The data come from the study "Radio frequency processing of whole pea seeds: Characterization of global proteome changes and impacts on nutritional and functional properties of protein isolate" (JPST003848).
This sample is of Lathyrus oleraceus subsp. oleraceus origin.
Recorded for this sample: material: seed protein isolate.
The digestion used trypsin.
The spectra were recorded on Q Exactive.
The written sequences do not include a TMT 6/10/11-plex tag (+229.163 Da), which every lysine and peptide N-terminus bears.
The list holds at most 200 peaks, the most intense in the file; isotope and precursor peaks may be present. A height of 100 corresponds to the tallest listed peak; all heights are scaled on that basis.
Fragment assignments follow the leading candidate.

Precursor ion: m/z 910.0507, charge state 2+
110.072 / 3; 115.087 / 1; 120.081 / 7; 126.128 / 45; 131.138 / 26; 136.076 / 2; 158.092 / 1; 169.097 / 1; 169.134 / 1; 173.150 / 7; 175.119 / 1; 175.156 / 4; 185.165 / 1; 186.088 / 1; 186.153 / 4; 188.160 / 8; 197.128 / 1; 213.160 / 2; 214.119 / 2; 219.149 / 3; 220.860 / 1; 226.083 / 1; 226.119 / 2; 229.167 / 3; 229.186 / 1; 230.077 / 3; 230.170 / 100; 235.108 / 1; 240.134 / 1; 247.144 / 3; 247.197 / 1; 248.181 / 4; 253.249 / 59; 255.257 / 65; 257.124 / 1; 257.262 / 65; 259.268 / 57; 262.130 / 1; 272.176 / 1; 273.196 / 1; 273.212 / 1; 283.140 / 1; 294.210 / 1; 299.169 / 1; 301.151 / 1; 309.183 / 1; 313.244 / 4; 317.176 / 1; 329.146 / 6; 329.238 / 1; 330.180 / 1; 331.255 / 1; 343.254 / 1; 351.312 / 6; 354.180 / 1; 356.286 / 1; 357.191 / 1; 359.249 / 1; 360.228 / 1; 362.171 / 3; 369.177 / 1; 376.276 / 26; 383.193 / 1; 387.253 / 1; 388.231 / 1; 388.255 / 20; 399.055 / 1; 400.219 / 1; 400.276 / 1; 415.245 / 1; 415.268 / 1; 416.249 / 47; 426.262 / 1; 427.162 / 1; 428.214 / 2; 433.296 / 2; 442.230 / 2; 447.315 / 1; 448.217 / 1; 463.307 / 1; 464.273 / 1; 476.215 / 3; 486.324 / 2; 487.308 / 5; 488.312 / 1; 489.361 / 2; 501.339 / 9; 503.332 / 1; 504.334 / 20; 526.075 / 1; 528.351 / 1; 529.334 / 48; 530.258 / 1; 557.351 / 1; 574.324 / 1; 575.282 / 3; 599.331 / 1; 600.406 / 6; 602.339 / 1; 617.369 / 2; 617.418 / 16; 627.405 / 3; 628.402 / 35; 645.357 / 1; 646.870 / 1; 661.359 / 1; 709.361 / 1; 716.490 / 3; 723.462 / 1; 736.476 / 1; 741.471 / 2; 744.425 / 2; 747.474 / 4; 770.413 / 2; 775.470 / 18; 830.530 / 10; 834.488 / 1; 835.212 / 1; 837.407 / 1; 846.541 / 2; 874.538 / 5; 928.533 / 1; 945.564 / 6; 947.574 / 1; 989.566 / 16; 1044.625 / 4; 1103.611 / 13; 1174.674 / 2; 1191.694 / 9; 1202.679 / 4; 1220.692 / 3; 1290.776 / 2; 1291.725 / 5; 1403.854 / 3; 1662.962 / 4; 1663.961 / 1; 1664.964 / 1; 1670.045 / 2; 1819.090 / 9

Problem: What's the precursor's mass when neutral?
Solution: Using (m/z − 1.00728) × 2, the mass is 1818.087 Da.

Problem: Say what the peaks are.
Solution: 376.28 y1, 504.33 y2, 617.42 y3, 716.49 y4, 830.53 y5, 945.56 y6, 1044.63 y7, 1191.69 y8, 1403.85 y10, 416.25 b1, 529.33 b2, 628.40 b3, 775.47 b4, 874.54 b5, 989.57 b6, 1103.61 b7, 1202.68 b8, 359.25 y1-NH3, 486.32 y2-H2O, 487.31 y2-NH3, 928.53 y6-NH3, 464.27 y6-H2O^2+, 1174.67 y8-NH3, 388.26 a1, 501.34 a2, 600.41 a3, 747.47 a4, 846.54 a5, 1819.09 p, 329.15 int. VDN, 360.23 int. LVF, 362.17 int. FVD, 428.21 int. VDNV, 442.23 int. DNVI, 476.22 int. FVDN, 120.08 imm F, 230.17 cleaved tag, 126.13 tag reporter, 131.14 tag reporter, 488.31 y2-NH3 isotope

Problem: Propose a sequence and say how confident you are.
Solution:
1) WLVFVDNVIQK, near certain, 99%

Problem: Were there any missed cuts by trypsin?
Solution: Missed cleavages: none.

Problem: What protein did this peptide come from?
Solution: Kunitz-type trypsin inhibitor-like 2 protein (PIP20-2, O82711, Pisum sativum), residues 121 to 131 (shared; other genes: 4).

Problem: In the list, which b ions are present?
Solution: b1, b2, b3, b4, b5, b6, b7 and b8.